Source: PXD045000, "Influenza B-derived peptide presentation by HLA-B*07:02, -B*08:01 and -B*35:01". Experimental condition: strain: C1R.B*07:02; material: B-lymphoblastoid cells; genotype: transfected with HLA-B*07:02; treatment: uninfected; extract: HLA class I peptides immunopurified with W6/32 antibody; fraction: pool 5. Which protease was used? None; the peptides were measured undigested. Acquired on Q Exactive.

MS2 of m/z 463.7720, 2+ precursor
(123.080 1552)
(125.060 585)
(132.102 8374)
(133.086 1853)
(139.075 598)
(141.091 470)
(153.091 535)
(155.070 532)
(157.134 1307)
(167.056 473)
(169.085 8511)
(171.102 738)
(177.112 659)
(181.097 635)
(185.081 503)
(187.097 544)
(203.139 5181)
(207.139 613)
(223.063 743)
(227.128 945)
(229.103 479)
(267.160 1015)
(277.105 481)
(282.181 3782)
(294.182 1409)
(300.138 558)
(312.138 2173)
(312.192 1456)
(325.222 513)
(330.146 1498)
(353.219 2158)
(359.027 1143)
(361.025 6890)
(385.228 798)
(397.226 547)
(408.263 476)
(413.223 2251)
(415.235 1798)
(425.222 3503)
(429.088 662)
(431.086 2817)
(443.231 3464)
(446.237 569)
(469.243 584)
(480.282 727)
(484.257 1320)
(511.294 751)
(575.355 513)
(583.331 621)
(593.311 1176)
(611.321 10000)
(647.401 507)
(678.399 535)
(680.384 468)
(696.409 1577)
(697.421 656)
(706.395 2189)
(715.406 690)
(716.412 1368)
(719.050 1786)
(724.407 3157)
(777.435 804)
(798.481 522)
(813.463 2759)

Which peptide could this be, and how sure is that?
MPTIPALAL, probability 99%

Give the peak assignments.
y1 = 132.102; y2 = 203.139; b2 = 229.103; b3 = 330.146; b4 = 443.231; b6 = 611.321; b7 = 724.407; b3-H2O = 312.138; b4-H2O = 425.222; b6-H2O = 593.311; b7-H2O = 706.395; b8-H2O = 777.435; a4 = 415.235; a6 = 583.331; a7 = 696.409; internal IPA = 282.181; internal PTI-H2O = 294.182; internal PTI = 312.192; internal PALA = 353.219; internal PTIPA = 480.282

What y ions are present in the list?
y1 and y2.

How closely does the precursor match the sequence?
Calculated m/z: 463.7726; error: -1.3 ppm.